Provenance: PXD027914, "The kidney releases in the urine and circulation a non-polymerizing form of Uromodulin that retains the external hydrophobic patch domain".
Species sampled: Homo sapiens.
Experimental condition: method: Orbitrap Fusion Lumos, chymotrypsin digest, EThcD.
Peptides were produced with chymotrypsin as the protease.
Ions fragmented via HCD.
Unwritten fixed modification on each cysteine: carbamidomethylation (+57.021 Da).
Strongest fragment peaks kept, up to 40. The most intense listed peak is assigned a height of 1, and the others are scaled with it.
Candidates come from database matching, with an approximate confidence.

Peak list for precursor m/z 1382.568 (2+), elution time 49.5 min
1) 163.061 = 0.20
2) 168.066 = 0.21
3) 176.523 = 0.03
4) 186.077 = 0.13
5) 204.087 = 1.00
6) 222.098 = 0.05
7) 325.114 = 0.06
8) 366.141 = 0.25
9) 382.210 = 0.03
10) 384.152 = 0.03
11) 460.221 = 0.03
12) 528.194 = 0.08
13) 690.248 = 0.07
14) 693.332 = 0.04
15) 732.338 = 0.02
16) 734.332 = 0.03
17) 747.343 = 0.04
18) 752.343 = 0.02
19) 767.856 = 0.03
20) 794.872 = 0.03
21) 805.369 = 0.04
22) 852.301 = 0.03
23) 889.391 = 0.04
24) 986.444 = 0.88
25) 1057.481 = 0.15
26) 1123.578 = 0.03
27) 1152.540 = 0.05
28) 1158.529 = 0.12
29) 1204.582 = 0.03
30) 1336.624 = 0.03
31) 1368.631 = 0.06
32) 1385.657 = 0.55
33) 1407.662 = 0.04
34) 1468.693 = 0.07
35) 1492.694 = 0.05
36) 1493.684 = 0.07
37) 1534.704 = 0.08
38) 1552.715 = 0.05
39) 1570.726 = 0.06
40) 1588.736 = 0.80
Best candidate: N[+1378.4757]LTAPPECHLAY (confidence 90%)
Formula: C113H178N18O59S
Cleavages seen: 5 of 11
Protein match: Uromodulin (UMOD, P07911)
Position in protein: 275-286
Taxon: Homo sapiens
Observed mass: 2763.121 Da
Residues whose order the peaks leave open: N1-L2, P6-A11
Annotation: 168.07 [HexNAc-2H2O oxonium], 186.08 [HexNAc-H2O oxonium], 204.09 [HexNAc oxonium], 366.14 [HexHexNAc oxonium], 382.21 [b4-H2O], 528.19 [Hex2HexNAc oxonium], 693.33 [Y0++], 734.33 [PPECHL internal], 794.87 [Y1++], 889.39 [y7], 986.44 [y8], 1057.48 [y9], 1158.53 [y10], 1204.58 [b11], 1385.66 [Y0], 1588.74 [Y1]